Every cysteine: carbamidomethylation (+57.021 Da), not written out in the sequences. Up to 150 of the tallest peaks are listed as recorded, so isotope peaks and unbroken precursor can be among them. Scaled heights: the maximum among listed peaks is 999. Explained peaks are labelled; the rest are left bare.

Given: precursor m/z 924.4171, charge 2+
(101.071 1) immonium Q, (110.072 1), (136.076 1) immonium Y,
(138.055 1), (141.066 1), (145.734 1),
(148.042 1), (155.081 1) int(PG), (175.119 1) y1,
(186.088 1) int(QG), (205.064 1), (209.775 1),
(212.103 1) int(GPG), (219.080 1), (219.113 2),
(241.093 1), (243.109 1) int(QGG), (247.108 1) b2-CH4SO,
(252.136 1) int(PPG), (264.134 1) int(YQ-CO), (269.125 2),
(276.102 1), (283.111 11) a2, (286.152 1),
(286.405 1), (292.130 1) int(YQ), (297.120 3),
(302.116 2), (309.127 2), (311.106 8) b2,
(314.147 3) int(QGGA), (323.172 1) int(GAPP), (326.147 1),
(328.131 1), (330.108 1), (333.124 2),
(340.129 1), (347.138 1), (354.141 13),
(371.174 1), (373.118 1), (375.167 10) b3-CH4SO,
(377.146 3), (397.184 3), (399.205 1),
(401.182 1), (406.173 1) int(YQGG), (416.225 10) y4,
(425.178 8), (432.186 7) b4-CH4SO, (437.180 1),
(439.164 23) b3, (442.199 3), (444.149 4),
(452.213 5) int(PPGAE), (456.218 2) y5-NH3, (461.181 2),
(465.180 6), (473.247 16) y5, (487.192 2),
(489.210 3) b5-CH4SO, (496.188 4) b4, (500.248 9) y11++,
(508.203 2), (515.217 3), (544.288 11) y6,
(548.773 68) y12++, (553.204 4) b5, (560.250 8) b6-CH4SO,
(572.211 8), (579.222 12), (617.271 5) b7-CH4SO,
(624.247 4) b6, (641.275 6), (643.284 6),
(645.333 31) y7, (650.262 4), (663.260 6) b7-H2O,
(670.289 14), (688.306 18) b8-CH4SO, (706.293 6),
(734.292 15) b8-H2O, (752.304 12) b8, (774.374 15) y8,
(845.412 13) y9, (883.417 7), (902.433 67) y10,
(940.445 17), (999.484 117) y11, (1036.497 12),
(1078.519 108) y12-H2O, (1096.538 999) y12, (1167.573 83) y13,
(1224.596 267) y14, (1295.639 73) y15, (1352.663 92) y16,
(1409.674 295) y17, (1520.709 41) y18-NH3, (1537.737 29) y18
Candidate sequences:
- M(ox)YQGGAGAPPGAETAGPGSR [0.99]
Calculated monoisotopic mass: 1846.8268 Da; Precursor error: -3.9 ppm; Explained intensity: 94%; Backbone bonds with an ion: 16 of 19; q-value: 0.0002; Order taken from the database: M1-Y2, P17-S19

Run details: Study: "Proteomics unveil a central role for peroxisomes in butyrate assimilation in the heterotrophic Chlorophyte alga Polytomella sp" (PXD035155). The specimen is from Polytomella sp. SAG 198.80. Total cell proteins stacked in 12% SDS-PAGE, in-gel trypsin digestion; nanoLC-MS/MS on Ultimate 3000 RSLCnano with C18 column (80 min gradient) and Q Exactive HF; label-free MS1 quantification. The sample: strain: SAG 198.80; material: cells; medium: HBP medium with butyrate (1 gC/L); time: exponential growth phase. Protease used: trypsin. MS used: Q Exactive HF.